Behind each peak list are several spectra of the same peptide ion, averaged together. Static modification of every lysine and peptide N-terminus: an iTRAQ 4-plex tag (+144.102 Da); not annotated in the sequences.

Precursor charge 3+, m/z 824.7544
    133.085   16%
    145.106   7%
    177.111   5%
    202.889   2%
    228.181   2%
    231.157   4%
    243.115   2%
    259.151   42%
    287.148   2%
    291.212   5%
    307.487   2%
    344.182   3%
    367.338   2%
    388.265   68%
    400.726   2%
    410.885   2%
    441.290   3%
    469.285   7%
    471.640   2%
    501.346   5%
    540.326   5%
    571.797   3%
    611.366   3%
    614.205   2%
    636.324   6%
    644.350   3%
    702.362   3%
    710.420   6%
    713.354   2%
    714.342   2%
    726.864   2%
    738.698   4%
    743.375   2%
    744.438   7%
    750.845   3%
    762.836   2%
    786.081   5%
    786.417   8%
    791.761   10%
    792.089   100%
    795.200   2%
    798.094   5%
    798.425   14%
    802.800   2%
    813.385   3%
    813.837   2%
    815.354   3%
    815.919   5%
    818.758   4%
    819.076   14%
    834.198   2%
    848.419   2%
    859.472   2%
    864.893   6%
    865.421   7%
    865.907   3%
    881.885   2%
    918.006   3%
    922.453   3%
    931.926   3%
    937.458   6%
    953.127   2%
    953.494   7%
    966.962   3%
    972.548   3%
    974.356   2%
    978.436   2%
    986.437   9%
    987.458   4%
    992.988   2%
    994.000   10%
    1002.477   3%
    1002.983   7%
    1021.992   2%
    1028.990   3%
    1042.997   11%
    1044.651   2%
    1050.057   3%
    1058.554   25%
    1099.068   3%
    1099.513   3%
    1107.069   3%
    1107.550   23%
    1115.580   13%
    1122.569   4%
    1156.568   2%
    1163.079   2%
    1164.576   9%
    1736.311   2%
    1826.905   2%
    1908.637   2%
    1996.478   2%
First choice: NPIAAVTHNRS[+79.9663]DLDNEIPK
Confidence: 0.75
Alternatives: NPIAAVT[+79.9663]HNRSDLDNEIPK (0.20)
These differ only in where the modification sits.
Matched peaks, taking the likeliest candidate: 291.21 (y1+); 388.27 (y2+); 501.35 (y3+); 744.44 (y5+); 859.47 (y6+); 972.55 (y7+); 762.84 (y11++); 881.89 (y13++); 966.96 (y15++); 1002.48 (y16++); 1107.55 (y18++); 738.70 (y18+++); 259.15 (b1+); 469.29 (b3+); 540.33 (b4+); 611.37 (b5+); 710.42 (b6+); 750.85 (b12++); 864.89 (b14++); 986.44 (b16++); 1043.00 (b17++); 1156.57 (y9-H3PO4+); 922.45 (y14-H2O++); 918.01 (y15-H3PO4++); 953.49 (y16-H3PO4++); 1050.06 (y17-H2O++); 1058.55 (y18-H3PO4++); 1099.07 (y18-NH3++); 644.35 (b11-H3PO4++); 798.43 (b13-H2O++); 815.92 (b14-H3PO4++); 937.46 (b16-H3PO4++); 994.00 (b17-H3PO4++); 231.16 (a1+); 441.29 (a3+); 792.09 (prec-H3PO4+++); 818.76 (prec-H2O+++); 819.08 (prec-NH3+++); 145.11 (intact tag); 1002.98 (y16++ isotope)

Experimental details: Taxon: Plasmodium falciparum. Ion dissociation was performed by HCD.